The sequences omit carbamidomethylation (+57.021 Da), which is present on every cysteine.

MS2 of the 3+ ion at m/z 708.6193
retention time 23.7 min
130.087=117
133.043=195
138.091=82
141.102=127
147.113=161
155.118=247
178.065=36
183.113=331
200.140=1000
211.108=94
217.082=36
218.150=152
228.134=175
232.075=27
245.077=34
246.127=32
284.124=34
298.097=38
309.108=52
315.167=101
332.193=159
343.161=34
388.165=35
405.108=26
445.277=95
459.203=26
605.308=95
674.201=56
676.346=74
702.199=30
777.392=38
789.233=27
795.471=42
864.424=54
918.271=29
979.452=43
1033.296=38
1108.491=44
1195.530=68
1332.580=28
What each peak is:
  130.087 y1-NH3
  133.043 immonium C(cam)
  147.113 y1
  200.140 a2
  211.108 b2-NH3
  217.082 int(SE)
  218.150 y2
  228.134 b2
  232.075 int(AC)
  245.077 int(DE)
  298.097 int(CH)
  315.167 a3
  332.193 y3
  343.161 b3
  388.165 int(CLN)
  405.108 int(DEC)
  445.277 y4
  459.203 int(ACLN)
  605.308 y5
  676.346 y6
  777.392 y7
  864.424 y8
  979.452 y9
  1108.491 y10
  1195.530 y11
  1332.580 y12
Best candidate: NLDECCHSEDSTACLNAK (prob. 99%)
PTMs: only the fixed ones; Elemental formula: C81H130N26O35S3; Mass error: +0.3 ppm; Explained intensity: 72%; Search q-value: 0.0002

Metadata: Sample origin: Equus caballus. Sample details: material: synovial fluid; health: healthy; collection: post mortem, abattoir; extract: ProteoMiner low-abundance protein enrichment, on-bead tryptic digest. The digestion used trypsin. Acquisition was done on Q Exactive.